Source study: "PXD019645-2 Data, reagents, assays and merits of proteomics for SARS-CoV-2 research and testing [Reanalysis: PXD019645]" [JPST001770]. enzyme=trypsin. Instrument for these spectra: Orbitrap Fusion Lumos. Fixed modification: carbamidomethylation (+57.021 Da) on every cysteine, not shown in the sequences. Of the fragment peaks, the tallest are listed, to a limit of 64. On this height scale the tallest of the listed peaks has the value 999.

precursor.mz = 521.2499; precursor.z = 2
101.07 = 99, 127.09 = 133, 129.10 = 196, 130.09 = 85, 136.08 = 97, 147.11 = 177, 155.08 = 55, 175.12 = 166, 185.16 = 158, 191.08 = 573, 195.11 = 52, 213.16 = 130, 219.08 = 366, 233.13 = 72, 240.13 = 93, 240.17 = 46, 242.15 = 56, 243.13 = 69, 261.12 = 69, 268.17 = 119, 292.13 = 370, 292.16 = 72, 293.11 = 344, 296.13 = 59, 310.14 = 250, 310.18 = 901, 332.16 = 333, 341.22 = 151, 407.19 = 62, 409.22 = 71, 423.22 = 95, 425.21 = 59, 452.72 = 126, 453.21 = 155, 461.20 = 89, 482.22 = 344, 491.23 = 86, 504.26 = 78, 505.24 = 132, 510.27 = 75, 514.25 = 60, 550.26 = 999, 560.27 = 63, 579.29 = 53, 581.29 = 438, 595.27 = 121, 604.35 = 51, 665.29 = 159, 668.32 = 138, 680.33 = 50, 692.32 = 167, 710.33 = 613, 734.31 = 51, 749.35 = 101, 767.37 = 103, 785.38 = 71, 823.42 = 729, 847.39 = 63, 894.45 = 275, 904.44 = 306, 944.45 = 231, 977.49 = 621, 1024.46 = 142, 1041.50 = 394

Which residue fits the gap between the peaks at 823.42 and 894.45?
The interval measures 71.03 and matches alanine (A), residue mass 71.04.

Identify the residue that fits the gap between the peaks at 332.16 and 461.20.
With a residue mass of 129.04, glutamate (E) matches the gap of 129.04.

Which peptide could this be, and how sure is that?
{"M[Oxidation]ALEVGDYK": "99%"}

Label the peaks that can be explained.
129.10	y_1-18
130.09	y_1-17
136.08	immonium Y
147.11	y_1
155.08	b_2-64
191.08	a_2
219.08	b_2
243.13	internal LE
268.17	b_3-64
292.16	y_2-18
310.18	y_2
332.16	b_3
407.19	y_3-18
425.21	y_3
461.20	b_4
482.22	y_4
560.27	b_5
581.29	y_5
668.32	b_7-64
692.32	y_6-18
710.33	y_6
823.42	y_7
894.45	y_8

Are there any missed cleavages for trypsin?
No, none.

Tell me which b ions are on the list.
b2, b3, b4 and b5.

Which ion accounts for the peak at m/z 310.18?
Ion: y_2. m/z: 310.18. Corresponds to the last 2 residues (YK), charge 1+.

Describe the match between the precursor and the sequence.
From the calculated m/z, 521.2497, an error of +0.4 ppm follows.